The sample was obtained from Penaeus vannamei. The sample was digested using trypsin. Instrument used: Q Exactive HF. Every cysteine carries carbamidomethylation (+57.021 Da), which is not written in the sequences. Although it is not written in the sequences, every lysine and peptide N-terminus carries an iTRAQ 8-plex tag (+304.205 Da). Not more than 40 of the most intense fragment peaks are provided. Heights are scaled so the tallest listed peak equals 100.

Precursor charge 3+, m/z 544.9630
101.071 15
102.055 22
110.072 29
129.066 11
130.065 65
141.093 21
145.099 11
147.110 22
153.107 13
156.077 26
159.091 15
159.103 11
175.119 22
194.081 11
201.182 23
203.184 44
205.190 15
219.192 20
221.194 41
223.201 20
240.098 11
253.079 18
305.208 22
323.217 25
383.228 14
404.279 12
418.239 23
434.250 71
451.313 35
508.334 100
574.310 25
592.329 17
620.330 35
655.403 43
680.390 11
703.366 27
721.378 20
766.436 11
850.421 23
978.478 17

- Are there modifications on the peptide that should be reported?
  None to report.

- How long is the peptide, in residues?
  It has 8 residues.

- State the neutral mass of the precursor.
  With 1.00728 as the proton mass, (m/z − 1.00728) × 3 = 1631.867 Da.

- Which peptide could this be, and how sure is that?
  EWTEQFGK, high

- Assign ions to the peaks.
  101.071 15 imm Q
102.055 22 imm E
110.072 29 ?
129.066 11 ?
130.065 65 ?
141.093 21 ?
145.099 11 ?
147.110 22 ?
153.107 13 ?
156.077 26 ?
159.091 15 imm W
159.103 11 ?
175.119 22 ?
194.081 11 ?
201.182 23 ?
203.184 44 ?
205.190 15 ?
219.192 20 ?
221.194 41 ?
223.201 20 ?
240.098 11 ?
253.079 18 ?
305.208 22 whole tag
323.217 25 ?
383.228 14 ?
404.279 12 ?
418.239 23 ?
434.250 71 b1
451.313 35 y1
508.334 100 y2
574.310 25 ?
592.329 17 a2
620.330 35 b2
655.403 43 y3
680.390 11 ?
703.366 27 b3-H2O
721.378 20 b3
766.436 11 y4-NH3
850.421 23 b4
978.478 17 b5

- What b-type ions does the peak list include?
  b1, b2, b3, b4 and b5.